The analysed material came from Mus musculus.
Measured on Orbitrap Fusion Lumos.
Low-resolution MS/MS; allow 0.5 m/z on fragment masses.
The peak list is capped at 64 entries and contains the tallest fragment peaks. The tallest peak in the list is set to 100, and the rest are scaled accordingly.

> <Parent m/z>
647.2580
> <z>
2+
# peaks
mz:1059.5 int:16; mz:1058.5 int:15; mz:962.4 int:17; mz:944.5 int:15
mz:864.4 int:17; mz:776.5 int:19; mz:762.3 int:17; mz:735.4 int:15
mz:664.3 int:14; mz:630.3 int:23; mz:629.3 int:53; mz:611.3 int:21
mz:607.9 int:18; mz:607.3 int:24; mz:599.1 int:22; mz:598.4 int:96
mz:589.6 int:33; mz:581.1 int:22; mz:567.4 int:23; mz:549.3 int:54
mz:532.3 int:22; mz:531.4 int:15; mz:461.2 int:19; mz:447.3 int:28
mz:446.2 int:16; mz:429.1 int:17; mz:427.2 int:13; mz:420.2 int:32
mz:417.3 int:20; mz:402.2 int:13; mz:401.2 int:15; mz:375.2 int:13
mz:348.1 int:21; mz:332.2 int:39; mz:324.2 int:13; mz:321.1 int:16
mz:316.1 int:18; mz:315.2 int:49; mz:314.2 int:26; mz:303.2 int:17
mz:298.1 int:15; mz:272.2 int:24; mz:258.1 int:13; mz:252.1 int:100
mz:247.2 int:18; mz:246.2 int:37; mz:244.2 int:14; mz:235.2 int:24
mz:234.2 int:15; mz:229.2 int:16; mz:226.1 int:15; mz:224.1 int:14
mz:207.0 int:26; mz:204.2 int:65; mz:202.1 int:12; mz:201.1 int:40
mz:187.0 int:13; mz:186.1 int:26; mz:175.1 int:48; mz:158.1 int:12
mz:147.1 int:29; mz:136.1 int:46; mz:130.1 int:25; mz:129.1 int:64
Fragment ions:
y(1) +K 147.1
y(2) +G 204.2
y(3) +Q 332.2
y(4) +E 461.2
y(5) +A 532.3
y(7) +ED 776.5
b(2) +HN 252.1
b(6) 762.3
b(8) +AE 962.4
y(1)-H2O 129.1
y(2)-H2O 186.1
y(3)-H2O 314.2
y(9)-H3PO4 944.5
y(10)-H3PO4 1058.5
b(2)-H2O 234.2
b(2)-NH3 235.2
b(3)-H3PO4 321.1
b(3)-H2O 401.2
b(4)-H3PO4 420.2
b(5)-H3PO4 549.3
b(5)-H2O 629.3
b(6)-H3PO4 664.3
b(7)-H3PO4 735.4
b(8)-H3PO4 864.4
a(2) 224.1
y(6)²⁺ or b(5)²⁺ 324.2
precursor-H3PO4²⁺ 598.4
b(5)-H2O 13C 630.3
Peptide call: HNS[Phospho]VEDAEQGK 99%
Elemental formula: C48H77N16O24P | Mass error: -1.5 ppm | Protein match: BTB/POZ domain-containing protein KCTD4 (Kctd4, Q9D7X1) | Protein positions: 18-28 | Measured neutral mass: 1292.501 Da | Order not fixed by the main ion series: H1-N2, S3-V4, E5-D6